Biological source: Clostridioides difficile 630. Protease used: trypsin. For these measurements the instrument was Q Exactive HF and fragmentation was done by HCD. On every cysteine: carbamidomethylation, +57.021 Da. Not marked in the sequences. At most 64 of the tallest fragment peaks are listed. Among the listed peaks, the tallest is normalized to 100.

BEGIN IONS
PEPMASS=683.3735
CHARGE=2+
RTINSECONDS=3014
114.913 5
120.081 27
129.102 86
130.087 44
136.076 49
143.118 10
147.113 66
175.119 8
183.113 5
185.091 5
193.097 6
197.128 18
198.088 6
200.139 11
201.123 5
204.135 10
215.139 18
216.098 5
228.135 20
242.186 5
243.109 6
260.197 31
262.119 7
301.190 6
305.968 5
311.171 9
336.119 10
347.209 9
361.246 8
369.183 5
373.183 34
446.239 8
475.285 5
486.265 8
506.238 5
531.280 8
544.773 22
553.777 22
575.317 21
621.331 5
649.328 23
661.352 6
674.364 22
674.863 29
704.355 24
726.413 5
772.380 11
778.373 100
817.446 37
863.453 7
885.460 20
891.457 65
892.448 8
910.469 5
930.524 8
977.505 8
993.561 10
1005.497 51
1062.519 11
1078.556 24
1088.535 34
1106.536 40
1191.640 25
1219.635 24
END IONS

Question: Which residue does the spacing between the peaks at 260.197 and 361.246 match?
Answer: The step is 101.049; threonine (T) has residue mass 101.048 and matches it.

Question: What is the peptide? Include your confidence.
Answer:
  RTDLYELNTLK [99%]

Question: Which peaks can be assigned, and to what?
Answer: {"129.102": "y1-H2O", "130.087": "y1-NH3", "136.076": "imm Y", "147.113": "y1", "197.128": "int. TL-H2O", "198.088": "int. NT-H2O", "200.139": "int. LN-CO", "215.139": "int. TL", "216.098": "int. NT", "228.135": "int. LN", "242.186": "y2-H2O", "260.197": "y2", "361.246": "y3", "373.183": "b3", "446.239": "b7 2+", "475.285": "y4", "486.265": "b4", "544.773": "b9-H2O 2+", "553.777": "b9 2+", "621.331": "a5", "649.328": "b5", "674.364": "precursor-H2O 2+", "674.863": "precursor-NH3 2+", "778.373": "b6", "863.453": "y7-NH3", "891.457": "b7", "977.505": "a8", "993.561": "y8", "1005.497": "b8", "1078.556": "a9", "1088.535": "b9-H2O", "1106.536": "b9", "1191.640": "y10-H2O", "1219.635": "b10"}

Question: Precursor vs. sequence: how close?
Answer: By calculation the m/z is 683.3723, which means an error of +1.8 ppm.

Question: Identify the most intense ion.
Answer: The identity of the m/z 778.373 peak is b6: the first 6 residues (RTDLYE), charge 1+.

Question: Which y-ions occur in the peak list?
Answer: y1, y2, y3, y4 and y8.